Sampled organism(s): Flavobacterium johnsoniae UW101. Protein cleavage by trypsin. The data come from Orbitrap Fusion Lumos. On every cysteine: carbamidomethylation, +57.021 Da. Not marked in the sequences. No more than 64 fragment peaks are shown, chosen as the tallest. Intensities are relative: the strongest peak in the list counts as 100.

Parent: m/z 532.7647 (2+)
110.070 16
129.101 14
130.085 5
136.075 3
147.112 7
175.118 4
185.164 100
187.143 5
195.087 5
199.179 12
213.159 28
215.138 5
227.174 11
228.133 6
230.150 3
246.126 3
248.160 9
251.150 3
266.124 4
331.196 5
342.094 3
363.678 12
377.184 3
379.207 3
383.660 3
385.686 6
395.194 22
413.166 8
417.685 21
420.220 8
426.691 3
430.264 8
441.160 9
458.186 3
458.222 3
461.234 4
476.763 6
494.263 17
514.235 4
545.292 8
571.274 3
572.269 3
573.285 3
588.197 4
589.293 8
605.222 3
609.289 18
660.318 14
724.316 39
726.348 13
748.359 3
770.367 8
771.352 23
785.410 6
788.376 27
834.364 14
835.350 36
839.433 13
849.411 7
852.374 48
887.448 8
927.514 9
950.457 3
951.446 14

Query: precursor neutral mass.
Taking the proton mass 1.00728 off the m/z and then multiplying by 2 gives 1063.515 Da.

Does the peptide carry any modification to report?
Yes, the peptide has oxidation on M7.

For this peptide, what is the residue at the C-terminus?
It is lysine (K).

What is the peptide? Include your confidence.
IVQDDVM[Oxidation]TK
Estimated probability: 0.99

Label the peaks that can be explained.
{"129.10": "y1-H2O", "130.09": "y1-NH3", "147.11": "y1", "185.16": "a2", "213.16": "b2", "228.13": "internal VQ", "230.15": "y2-H2O", "248.16": "y2", "331.20": "y3-CH4SO", "377.18": "y3-H2O", "395.19": "y3", "417.69": "y7-H2O++", "426.69": "y7++", "430.26": "y4-CH4SO", "458.19": "internal VQDD", "494.26": "y4", "545.29": "y5-CH4SO", "571.27": "b5", "609.29": "y5", "660.32": "y6-CH4SO", "724.32": "y6", "788.38": "y7-CH4SO", "834.36": "y7-H2O", "835.35": "y7-NH3", "852.37": "y7", "887.45": "y8-CH4SO", "951.45": "y8"}
Probably co-isolated: ILIHQANEK [z=2] - b2 227.17, y4 461.23, y5 589.29, y6 726.35, y7 839.43